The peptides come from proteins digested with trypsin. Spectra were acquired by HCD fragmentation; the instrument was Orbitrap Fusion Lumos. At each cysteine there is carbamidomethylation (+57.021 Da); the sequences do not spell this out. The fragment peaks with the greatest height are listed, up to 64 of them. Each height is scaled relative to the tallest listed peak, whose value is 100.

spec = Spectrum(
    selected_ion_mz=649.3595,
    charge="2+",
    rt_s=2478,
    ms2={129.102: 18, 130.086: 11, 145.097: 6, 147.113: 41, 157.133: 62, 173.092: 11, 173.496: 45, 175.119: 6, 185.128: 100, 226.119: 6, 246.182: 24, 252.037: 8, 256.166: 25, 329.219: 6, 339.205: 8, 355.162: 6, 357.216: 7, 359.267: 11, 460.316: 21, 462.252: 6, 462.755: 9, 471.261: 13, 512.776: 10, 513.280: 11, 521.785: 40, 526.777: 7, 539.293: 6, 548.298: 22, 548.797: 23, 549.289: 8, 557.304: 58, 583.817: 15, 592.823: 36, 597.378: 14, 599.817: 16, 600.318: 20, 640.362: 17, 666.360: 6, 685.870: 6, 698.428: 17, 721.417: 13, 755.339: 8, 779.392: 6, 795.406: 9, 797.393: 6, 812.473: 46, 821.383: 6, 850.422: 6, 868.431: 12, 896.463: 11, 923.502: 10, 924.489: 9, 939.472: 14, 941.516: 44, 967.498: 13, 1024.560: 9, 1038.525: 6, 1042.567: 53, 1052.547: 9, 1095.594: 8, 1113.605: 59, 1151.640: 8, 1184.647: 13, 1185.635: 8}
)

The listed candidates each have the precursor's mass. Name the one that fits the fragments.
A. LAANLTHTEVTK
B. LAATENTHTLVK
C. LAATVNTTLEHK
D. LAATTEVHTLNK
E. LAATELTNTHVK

Best fit: B
Series b and y, matched ions: 9 for A, 20 for B, 12 for C, 13 for D and 16 for E.

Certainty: 0.99
Identified fragments:
- 185.128: b2+
- 157.133: a2+
- 1113.605: y10+
- 557.304: y10++
- 1042.567: y9+
- 812.473: y7+
- 941.516: y8+
- 147.113: y1+
- 521.785: y9++
- 592.823: y11++
- 256.166: b3+
- 246.182: y2+
- 548.797: y10-NH3++
- 548.298: y10-H2O++
- 460.316: y4+
- 129.102: y1-H2O+
- 640.362: precursor-H2O++
- 698.428: y6+
- 583.817: y11-H2O++
- 597.378: y5+
- 939.472: b9+
- 1184.647: y11+
- 471.261: y8++
- 359.267: y3+
- 173.092: int. AT
- 130.086: y1-NH3+
- 513.280: y9-NH3++
- 923.502: y8-H2O+
- 512.776: y9-H2O++
- 1024.560: y9-H2O+
- 924.489: y8-NH3+
- 1052.547: b10+
- 1095.594: y10-H2O+
- 339.205: b4-H2O+
- 526.777: b10++
- 357.216: b4+
- 462.252: y8-H2O++
- 145.097: int. AT-CO
- 821.383: b8-NH3+
- 329.219: a4+